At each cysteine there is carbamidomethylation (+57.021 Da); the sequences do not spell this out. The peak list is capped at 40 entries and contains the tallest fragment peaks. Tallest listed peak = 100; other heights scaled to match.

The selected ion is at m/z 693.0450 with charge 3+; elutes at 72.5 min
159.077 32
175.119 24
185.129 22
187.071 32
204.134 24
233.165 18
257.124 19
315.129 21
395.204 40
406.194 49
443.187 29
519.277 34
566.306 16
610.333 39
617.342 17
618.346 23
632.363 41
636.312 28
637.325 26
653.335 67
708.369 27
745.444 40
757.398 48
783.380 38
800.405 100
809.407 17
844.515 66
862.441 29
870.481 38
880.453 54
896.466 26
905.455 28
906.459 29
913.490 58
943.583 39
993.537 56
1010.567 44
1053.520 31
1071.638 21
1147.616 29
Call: unknown

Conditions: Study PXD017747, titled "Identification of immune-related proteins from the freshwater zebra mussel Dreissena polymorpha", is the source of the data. The sample derives from Dreissena polymorpha. Proteolytic enzyme: trypsin. Analysis was carried out on Q Exactive HF.